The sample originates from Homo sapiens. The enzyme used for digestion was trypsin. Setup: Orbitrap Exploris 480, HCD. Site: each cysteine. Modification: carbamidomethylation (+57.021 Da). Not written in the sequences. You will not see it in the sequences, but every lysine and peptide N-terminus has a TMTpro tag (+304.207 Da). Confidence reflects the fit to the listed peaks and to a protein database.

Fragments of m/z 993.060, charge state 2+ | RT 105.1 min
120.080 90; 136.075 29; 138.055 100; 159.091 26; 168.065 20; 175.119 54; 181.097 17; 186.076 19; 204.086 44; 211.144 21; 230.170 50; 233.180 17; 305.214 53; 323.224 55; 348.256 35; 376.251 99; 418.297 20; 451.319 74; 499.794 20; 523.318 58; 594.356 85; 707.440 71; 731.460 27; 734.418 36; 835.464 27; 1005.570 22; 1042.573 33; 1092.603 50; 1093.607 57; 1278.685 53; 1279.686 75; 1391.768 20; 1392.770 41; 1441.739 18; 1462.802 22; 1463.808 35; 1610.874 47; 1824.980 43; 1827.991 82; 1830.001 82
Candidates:
1. AFALWSAVTPLTFTR [0.99]
Elemental formula: C89[13C]7H146N20[15N]2O23; Bond coverage: 9 of 14; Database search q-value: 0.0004; Protein match: Matrix metalloproteinase-9 (MMP9, P14780); Location: 144-158; Measured neutral mass: 1984.105 Da; Order taken from the database: A7-V8, P10-T14
Fragment ions: b1 (376.25), imm(F) (120.08), b3 (594.36), y11 isotope (1279.69), b4 (707.44), b2 (523.32), y10 isotope (1093.61), y1 (175.12), y11 (1278.69), intact tag (305.21), y10 (1092.60), y6 (734.42), a1 (348.26), y13 isotope (1463.81), y7 (835.46), imm(W) (159.09), y9 (1005.57), y13 (1462.80), PL internal (211.14), y12 (1391.77)